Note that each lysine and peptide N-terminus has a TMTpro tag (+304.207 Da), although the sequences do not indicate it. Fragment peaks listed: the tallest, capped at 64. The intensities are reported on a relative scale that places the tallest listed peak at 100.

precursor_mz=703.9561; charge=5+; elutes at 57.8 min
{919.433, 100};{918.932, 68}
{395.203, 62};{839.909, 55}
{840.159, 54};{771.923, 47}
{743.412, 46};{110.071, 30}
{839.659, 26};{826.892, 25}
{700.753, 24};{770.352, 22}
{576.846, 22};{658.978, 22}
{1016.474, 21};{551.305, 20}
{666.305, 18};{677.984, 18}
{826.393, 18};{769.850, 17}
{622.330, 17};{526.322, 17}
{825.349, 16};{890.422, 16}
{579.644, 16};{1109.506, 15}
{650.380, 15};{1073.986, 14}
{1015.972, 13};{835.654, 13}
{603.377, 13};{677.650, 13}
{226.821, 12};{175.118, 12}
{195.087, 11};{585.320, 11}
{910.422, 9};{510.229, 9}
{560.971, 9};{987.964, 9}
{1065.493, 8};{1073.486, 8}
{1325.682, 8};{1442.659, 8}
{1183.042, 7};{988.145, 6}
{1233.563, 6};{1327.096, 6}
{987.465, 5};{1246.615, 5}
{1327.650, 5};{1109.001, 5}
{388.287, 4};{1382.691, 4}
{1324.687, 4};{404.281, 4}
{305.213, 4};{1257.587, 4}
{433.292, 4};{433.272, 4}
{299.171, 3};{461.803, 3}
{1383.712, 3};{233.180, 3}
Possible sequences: {"QKGETFADGHGQLLNTNRDWEDGYR": "confident, 99%"}
Theoretical neutral mass: 3514.7475 Da; Precursor mass error: -1.0 ppm; Share of listed intensity explained: 65%; Bond coverage: 17 of 24; Observed mass: 3514.744 Da
Matched peaks:
immonium H	110.071
y1	175.118
int(GH)	195.087
int(GQL)	299.171
intact tag	305.213
y3	395.203
b1	433.272
b2 2+	433.292
b3 2+	461.803
y4	510.229
b4 2+	526.322
b5 2+	576.846
b11 3+	579.644
b12 3+	622.330
b6 2+	650.380
y17 3+	677.650
y17 3+ isotope	677.984
b8 2+	743.412
y12 2+	769.850
y12 2+ isotope	770.352
b9 2+	771.923
y6	825.349
y13 2+	826.393
y13 2+ isotope	826.892
y14 2+	890.422
y15-NH3 2+	910.422
y15 2+	918.932
y15 2+ isotope	919.433
y16 2+	987.465
y16 2+ isotope	987.964
y17 2+	1015.972
y17 2+ isotope	1016.474
y18 2+	1073.486
y18 2+ isotope	1073.986
y19 2+	1109.001

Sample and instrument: Cleavage enzyme: trypsin. The spectra were recorded on Orbitrap Fusion Lumos.